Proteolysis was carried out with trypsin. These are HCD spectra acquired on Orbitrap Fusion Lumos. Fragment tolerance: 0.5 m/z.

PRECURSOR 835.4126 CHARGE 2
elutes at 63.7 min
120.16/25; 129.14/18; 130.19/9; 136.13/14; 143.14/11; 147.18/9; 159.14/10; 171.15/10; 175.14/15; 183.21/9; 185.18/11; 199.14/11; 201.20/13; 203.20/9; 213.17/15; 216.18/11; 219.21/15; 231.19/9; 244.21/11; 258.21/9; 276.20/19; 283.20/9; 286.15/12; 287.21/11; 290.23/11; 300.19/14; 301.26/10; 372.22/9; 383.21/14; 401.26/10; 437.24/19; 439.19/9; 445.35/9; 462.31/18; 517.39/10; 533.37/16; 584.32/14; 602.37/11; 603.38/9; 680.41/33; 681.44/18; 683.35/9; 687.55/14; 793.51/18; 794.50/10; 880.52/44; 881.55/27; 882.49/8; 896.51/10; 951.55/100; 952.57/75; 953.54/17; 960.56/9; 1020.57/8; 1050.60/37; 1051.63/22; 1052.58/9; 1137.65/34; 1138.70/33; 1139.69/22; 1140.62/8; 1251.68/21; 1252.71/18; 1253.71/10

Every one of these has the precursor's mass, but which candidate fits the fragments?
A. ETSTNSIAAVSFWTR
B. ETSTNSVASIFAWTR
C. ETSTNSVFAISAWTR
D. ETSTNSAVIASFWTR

Option B.

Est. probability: 0.99
Explained peaks:
ion	m/z
y1	175.14
y2	276.20
y3	462.31
y4	533.37
y5	680.41
y6	793.51
y7	880.52
y8	951.55
y9	1050.60
y10	1137.65
y11	1251.68
b2	231.19
y2-18	258.21
b2-18	213.17
b3-18	300.19
b4-18	401.26
b6-18	602.37
a2	203.20
a3	290.23
imm F	120.16
imm W	159.14
y5 isotope	681.44
y6 isotope	794.50
y7 isotope	881.55
y8 isotope	952.57
y9 isotope	1051.63
y11 isotope	1252.71